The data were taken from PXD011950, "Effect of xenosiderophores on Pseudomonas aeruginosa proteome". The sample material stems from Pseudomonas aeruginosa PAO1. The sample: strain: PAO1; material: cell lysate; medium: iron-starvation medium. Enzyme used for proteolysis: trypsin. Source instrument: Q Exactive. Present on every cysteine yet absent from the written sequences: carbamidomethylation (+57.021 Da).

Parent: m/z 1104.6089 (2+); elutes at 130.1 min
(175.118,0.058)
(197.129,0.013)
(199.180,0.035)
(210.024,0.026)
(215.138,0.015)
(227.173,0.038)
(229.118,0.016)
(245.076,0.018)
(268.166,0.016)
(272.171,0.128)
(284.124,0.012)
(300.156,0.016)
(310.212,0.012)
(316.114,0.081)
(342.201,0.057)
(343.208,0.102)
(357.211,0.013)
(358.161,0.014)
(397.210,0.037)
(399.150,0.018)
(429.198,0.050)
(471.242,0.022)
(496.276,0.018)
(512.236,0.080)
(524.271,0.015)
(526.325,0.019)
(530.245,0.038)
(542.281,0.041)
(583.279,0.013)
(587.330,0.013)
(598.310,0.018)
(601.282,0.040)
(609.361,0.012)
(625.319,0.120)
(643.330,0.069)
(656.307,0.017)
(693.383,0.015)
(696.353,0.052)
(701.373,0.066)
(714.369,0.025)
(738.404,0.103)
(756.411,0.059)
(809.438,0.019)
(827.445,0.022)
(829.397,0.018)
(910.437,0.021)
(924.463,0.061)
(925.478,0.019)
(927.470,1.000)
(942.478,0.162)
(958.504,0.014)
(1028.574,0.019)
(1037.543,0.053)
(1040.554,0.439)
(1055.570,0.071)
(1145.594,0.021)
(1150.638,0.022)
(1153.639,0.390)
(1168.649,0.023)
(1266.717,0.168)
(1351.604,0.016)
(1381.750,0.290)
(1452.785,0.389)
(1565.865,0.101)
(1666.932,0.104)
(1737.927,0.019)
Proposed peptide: LLDEATLADILLPENMIAPR
Assignment confidence: 0.90
Theoretical neutral mass: 2207.1872 Da; Mass error: +7.3 ppm; Share of listed intensity explained: 89%; Organism: Pseudomonas aeruginosa; Precursor neutral mass: 2207.203 Da; Residues the ladder does not order: P13-E14, M16-I17
Fragment ions: [(927.470, "y8+"), (1040.554, "y9+"), (1153.639, "y10+"), (1452.785, "y13+"), (1381.750, "y12+"), (1266.717, "y11+"), (942.478, "b9+"), (272.171, "y2+"), (625.319, "b6-H2O+"), (1666.932, "y15+"), (738.404, "b7-H2O+"), (343.208, "y3+"), (1565.865, "y14+"), (316.114, "int DEA"), (1055.570, "b10+"), (643.330, "b6+"), (701.373, "y6+"), (924.463, "b9-H2O+"), (756.411, "b7+"), (175.118, "y1+"), (342.201, "b3+"), (1037.543, "b10-H2O+"), (429.198, "int LDEA"), (542.281, "b5+"), (227.173, "b2+"), (199.180, "a2+"), (1168.649, "b11+"), (1150.638, "b11-H2O+"), (471.242, "b4+"), (827.445, "b8+"), (910.437, "y8-NH3+"), (1737.927, "y16+"), (809.438, "b8-H2O+"), (925.478, "y17-NH3++"), (245.076, "int DE"), (656.307, "int PENMIA"), (229.118, "int LD"), (300.156, "int LAD"), (524.271, "b5-H2O+"), (215.138, "int TL"), (358.161, "int LDE"), (587.330, "y5+"), (357.211, "int ATLA"), (197.129, "int TL-H2O")]